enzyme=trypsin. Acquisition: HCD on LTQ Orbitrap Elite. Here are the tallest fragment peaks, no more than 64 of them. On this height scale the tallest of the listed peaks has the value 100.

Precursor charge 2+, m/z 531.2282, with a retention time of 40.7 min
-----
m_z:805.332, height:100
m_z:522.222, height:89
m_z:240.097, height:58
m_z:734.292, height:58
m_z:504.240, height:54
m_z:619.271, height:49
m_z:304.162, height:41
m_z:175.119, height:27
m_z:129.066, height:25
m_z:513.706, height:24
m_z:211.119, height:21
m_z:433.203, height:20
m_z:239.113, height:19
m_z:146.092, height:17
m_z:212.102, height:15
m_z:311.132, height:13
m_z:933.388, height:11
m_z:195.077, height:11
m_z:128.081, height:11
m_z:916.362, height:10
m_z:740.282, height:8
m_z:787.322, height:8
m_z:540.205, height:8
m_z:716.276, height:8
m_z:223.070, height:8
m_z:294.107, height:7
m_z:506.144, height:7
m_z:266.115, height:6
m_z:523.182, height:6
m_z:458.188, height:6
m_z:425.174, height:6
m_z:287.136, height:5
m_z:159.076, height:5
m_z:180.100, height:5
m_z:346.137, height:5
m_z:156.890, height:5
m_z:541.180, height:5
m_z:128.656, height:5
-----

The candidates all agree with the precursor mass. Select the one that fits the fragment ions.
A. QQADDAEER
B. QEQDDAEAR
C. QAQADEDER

A, sequence QQADDAEER. b and y ions with a match: 8 for A, 2 for B and 4 for C.

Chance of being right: 0.99
Labelled peaks: 175.119 y(1) | 239.113 b(2)-H2O | 240.097 b(2)-NH3 | 287.136 y(2)-NH3 | 304.162 y(2) | 311.132 b(3)-NH3 | 425.174 b(4)-H2O | 433.203 y(3) | 458.188 y(8)-H2O^2 | 504.240 y(4) | 522.222 parent-H2O^2 | 540.205 b(5)-H2O | 619.271 y(5) | 716.276 y(6)-H2O | 734.292 y(6) | 740.282 b(7)-H2O | 787.322 y(7)-H2O | 805.332 y(7) | 916.362 y(8)-NH3 | 933.388 y(8)